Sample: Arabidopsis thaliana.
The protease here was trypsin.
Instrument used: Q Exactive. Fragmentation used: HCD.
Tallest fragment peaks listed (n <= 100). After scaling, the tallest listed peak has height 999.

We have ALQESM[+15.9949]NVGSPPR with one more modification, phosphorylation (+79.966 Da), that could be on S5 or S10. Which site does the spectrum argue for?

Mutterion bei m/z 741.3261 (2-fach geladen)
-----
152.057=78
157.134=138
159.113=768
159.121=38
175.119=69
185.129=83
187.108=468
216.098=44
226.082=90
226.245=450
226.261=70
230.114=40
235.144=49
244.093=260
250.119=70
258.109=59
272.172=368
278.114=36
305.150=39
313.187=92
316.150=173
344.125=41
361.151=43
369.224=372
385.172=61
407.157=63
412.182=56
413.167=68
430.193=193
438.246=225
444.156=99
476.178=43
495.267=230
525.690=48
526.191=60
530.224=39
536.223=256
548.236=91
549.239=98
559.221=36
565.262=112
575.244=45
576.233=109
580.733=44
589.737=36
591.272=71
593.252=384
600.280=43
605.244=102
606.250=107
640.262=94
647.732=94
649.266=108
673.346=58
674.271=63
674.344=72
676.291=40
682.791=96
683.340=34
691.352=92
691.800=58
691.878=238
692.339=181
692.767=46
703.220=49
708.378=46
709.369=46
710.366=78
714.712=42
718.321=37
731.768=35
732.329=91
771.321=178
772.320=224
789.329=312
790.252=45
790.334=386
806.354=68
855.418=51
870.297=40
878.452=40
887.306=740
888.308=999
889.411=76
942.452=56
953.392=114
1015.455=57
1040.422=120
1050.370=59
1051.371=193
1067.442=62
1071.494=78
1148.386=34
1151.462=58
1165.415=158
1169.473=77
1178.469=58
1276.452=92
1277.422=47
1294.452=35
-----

Agreement with y4 at 536.223, b7 at 790.334 and y8 at 953.392 is found for S10 but not for S5. Site = S10; peptide = ALQESM[+15.9949]NVGS[+79.9663]PPR.

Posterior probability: 0.99
Interpreted peaks: y1 (175.119), y2 (272.172), y3 (369.224), y4 (536.223), y7 (806.354), y8 (953.392), y9 (1040.422), y10 (1169.473), y11++ (649.266), b2 (185.129), b3 (313.187), b6 (676.291), b7 (790.334), b8 (889.411), y4-H3PO4 (438.246), y5-H3PO4 (495.267), y7-H3PO4 (708.378), y7-NH3 (789.329), y8-H3PO4 (855.418), y9-H3PO4 (942.452), y10-H3PO4 (1071.494), y10-H2O (1151.462), y10-H2O++ (576.233), y11-H3PO4++ (600.280), y11-H2O++ (640.262), b10-H3PO4 (1015.455), a2 (157.134), prec-H3PO4++ (692.339), M[+15.9949]NV internal (361.151)